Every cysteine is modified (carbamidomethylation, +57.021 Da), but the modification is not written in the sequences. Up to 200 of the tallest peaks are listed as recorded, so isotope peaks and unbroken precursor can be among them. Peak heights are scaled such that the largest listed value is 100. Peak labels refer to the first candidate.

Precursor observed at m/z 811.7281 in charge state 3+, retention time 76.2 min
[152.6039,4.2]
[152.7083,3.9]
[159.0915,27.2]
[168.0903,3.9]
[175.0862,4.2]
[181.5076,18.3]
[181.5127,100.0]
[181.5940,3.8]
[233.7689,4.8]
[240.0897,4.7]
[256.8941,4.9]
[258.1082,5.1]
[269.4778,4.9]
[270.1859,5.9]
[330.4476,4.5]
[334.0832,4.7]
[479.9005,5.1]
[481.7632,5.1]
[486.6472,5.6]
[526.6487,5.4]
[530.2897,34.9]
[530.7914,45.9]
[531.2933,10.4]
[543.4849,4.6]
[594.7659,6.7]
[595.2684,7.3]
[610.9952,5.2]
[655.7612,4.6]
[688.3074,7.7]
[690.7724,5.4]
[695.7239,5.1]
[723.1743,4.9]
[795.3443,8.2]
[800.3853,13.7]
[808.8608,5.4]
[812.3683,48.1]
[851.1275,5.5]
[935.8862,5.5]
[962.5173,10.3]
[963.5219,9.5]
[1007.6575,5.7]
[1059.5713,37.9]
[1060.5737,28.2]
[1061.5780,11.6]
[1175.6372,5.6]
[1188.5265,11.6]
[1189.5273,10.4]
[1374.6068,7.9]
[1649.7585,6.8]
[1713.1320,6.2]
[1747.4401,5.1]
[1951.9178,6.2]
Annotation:
962.5173: y8
481.7632: y8^2
1059.5713: y9
530.2897: y9^2
800.3853: b7
1188.5265: b10
1374.6068: b11
159.0915: imm(W)
530.7914: y9^2 M+1
531.2933: y9^2 M+2
963.5219: y8 M+1
1060.5737: y9 M+1
1061.5780: y9 M+2
1189.5273: b10 M+1
Possible identities:
1) M[Oxidation]PEIEALMQEWPPEVETFLK (confidence 55%)
Observed mass: 2432.162 Da

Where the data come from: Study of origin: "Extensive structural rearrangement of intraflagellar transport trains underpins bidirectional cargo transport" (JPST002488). Derived from Chlamydomonas reinhardtii. Sample details: strain: CC-4422 (dhc1b-3, mt+); genotype: dhc1b-3 temperature-sensitive dynein-2 heavy chain mutant; material: cilia; treatment: 34 °C for 10 hours, in situ DSSO cross-linking; medium: Tris-acetate-phosphate (TAP); extract: DSSO cross-linked peptides, size exclusion chromatography fraction; fraction: SEC A4. Protease for the digest: trypsin. Acquisition was done on Orbitrap Eclipse.